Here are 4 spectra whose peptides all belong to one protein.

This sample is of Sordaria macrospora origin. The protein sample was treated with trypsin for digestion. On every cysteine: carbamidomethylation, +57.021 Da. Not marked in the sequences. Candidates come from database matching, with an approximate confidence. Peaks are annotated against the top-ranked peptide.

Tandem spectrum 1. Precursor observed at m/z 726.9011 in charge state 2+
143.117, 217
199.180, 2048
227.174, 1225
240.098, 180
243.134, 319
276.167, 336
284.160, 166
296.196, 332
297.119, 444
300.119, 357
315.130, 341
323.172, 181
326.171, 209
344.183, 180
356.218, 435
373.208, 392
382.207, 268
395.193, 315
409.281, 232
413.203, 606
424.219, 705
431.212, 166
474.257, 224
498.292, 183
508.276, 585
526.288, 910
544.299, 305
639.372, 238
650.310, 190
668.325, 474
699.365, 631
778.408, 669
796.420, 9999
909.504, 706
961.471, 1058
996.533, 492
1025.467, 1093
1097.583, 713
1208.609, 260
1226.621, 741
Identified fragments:
373.208 y3 +PEK
474.257 y4 +T
699.365 y6 +PQ
796.420 y7 +P
909.504 y8 +I
996.533 y9 +S
1097.583 y10 +T
1226.621 y11 +E
227.174 b2 +II
356.218 b3 +E
544.299 b5 +TS
778.408 y7-18
1208.609 y11-18
526.288 b5-18
639.372 b6-18
199.180 a2
243.134 internal IE
323.172 internal PPQ
326.171 internal IET-18
344.183 internal IET
424.219 internal PPQT
431.212 internal IETS
650.310 internal PPQTPE
Proposed peptide: IIETSIPPQTPEK
Confidence: near certain, 99%

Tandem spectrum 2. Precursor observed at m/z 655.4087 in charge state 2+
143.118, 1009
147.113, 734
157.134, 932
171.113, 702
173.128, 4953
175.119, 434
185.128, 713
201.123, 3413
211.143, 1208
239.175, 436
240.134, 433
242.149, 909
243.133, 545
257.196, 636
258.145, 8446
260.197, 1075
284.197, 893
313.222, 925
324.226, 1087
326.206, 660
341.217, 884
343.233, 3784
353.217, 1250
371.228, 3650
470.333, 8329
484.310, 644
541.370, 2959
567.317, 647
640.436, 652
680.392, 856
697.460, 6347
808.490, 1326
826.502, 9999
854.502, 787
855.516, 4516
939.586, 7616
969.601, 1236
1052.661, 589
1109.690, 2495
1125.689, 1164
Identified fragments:
147.113 y1 +K
260.197 y2 +I
470.333 y4 +PL
541.370 y5 +A
640.436 y6 +V
697.460 y7 +G
826.502 y8 +E
939.586 y9 +I
1052.661 y10 +L
1109.690 y11 +G
201.123 b2 +SL
258.145 b3 +G
371.228 b4 +L
484.310 b5 +I
808.490 y8-18
240.134 b3-18
353.217 b4-18
173.128 a2
343.233 a4
143.118 internal LG-28
171.113 internal LG
211.143 internal PL
243.133 internal IE
284.197 internal LGL
324.226 internal PLI
Proposed peptide: SLGLIEGVAPLIK
Confidence: near certain, 99%

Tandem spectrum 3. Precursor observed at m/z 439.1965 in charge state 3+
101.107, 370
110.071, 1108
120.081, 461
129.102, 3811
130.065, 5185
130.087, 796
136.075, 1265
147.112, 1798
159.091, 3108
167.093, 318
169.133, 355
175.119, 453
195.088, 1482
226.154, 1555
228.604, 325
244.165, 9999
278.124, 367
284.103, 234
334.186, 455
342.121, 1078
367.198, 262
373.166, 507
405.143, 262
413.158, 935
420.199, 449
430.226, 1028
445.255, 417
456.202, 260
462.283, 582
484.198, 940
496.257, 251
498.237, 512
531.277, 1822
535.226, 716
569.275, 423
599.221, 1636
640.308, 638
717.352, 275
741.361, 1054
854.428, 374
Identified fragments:
147.112 y1 +K
244.165 y2 +P
430.226 y4 +AD
531.277 y5 +T
717.352 y6 +W
195.088 b2 +GH
342.121 b3 +M(+15.99)
413.158 b4 +A
484.198 b5 +A
599.221 b6 +D
129.102 y1-18
130.087 y1-17
278.124 b3-64
420.199 b5-64
535.226 b6-64
167.093 a2
456.202 a5
405.143 internal M(+15.99)AAD
101.107 immonium K
110.071 immonium H
159.091 immonium W
Proposed peptide: GHM(+15.99)AADWTADPK
Confidence: near certain, 99%
Apparently also in the isolation window: KPVHLTAAMGYK (3+, m/z 439.24): b2 226.154, y3 367.198, b4 462.283, y4 498.237, y5 569.275, y6 640.308, y7 741.361

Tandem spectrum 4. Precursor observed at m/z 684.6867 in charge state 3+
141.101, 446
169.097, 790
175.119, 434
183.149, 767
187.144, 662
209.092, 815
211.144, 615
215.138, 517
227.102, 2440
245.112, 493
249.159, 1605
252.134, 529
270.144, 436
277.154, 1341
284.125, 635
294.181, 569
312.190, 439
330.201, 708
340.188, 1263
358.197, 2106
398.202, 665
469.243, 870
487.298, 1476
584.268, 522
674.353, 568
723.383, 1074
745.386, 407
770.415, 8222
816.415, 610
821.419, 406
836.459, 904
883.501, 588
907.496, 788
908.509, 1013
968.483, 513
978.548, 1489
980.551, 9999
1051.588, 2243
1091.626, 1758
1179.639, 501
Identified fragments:
175.119 y1 +R
487.298 y4 +AIQ
770.415 y7 +PAD
883.501 y8 +L
980.551 y9 +P
1051.588 y10 +A
1179.639 y11 +Q
245.112 b2 +(+42.01)-TT
358.197 b3 +L
227.102 b2-18
340.188 b3-18
330.201 a3
141.101 internal PA-28
169.097 internal PA
183.149 internal PL-28
187.144 internal TL-28
211.144 internal PL
215.138 internal TL
252.134 internal PAT-18
270.144 internal PAT
284.125 internal DPA
398.202 internal PATQ
469.243 internal PATQA
Proposed peptide: (+42.01)-TTLMDPATQAPLPADAIQR
Confidence: near certain, 99%

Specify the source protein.
NECAP PHear domain-containing protein (SMACR_01797, A0A8S9A892).

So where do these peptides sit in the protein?
TTLMDPATQAPLPADAIQR (2-20), GHMAADWTADPK (42-53), IIETSIPPQTPEK (63-75), SLGLIEGVAPLIK (156-168).

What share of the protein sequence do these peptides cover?
In residues: 57 of 276, or 21%.